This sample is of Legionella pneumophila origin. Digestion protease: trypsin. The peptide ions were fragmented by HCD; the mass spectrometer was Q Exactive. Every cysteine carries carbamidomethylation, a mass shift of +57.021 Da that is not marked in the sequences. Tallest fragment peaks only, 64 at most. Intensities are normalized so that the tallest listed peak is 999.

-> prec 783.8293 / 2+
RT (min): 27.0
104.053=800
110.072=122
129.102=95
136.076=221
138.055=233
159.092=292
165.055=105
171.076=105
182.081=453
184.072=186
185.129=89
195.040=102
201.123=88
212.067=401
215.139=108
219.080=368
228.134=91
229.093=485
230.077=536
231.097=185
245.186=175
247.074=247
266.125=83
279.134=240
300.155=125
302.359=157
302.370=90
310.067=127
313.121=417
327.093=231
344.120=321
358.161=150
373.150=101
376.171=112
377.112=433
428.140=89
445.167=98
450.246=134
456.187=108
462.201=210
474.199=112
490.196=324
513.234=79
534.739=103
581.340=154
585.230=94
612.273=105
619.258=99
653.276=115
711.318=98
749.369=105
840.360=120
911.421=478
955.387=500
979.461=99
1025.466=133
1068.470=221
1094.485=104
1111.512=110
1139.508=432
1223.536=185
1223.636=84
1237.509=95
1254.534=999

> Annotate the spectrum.
182.081 [y1] | 313.121 [y2] | 612.273 [y5] | 1223.536 [y10] | 230.077 [b2] | 344.120 [b3] | 711.318 [b6] | 840.360 [b7] | 955.387 [b8] | 1068.470 [b9] | 534.739 [b9++] | 1139.508 [b10] | 1254.534 [b11] | 212.067 [b2-H2O] | 327.093 [b3-NH3] | 1237.509 [b11-NH3] | 619.258 [b11-NH3++] | 1111.512 [a10] | 185.129 [internal LA] | 219.080 [internal DM-CO] | 229.093 [internal NN] | 247.074 [internal DM] | 300.155 [internal DLA] | 358.161 [internal EDL] | 104.053 [immonium M] | 136.076 [immonium Y]

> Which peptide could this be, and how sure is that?
DNNPNREDLADMY
Match confidence: 99%
Not ruled out: nothing close

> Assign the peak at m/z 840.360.
Ion b7 is the peak at m/z 840.360: the first 7 residues (DNNPNRE), charge 1+.

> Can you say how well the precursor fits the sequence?
Referenced to the computed m/z of 783.8281, the error is +1.5 ppm.

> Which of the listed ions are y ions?
y1, y2, y5 and y10.

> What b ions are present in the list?
b2, b3, b6, b7, b8, b9, b10 and b11.